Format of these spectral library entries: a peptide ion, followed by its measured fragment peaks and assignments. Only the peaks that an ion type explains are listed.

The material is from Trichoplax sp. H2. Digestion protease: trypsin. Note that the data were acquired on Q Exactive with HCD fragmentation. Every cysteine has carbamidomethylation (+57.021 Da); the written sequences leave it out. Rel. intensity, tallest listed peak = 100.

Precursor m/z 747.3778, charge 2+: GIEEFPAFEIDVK
918.494 100.0 (y8); 673.315 37.5 (b6);
361.207 13.4 (y3); 300.156 17.5 (b3);
246.182 11.0 (y2); 171.113 64.2 (b2);
147.113 40.5 (y1); 143.118 76.1 (a2);
130.086 13.0 (y1-NH3); 129.102 49.0 (y1-H2O);
120.081 83.4 (immonium F)
Estimated probability: 99%

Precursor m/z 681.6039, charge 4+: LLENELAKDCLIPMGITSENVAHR
1311.636 29.0 (y12); 1299.643 12.8 (b11);
1214.586 8.9 (y11); 1186.567 15.1 (b10);
1083.547 39.4 (y10); 1026.525 8.3 (y9);
913.442 53.6 (y8); 812.398 32.8 (y7);
725.361 9.2 (y6); 656.323 100.0 (y12^2);
647.313 9.8 (y12-H2O^2); 607.795 11.0 (y11^2);
596.324 15.8 (y5); 542.278 19.7 (y10^2);
517.240 9.2 (int. KDCL); 500.251 7.4 (int. PMGIT);
457.227 7.4 (y8^2); 437.885 12.5 (y12^3);
399.204 14.2 (int. IPMG); 389.145 7.0 (int. DCL);
383.214 24.0 (y3); 357.173 7.6 (int. LEN);
312.179 12.5 (y2); 286.119 38.8 (int. PMG);
244.091 10.4 (int. EN); 243.132 11.8 (int. LE);
229.099 14.9 (int. PM); 227.174 37.4 (b2);
215.138 14.3 (int. IT); 201.104 24.1 (int. PM-CO);
200.138 7.2 (int. AK); 199.179 85.3 (a2)
Estimated probability: 99%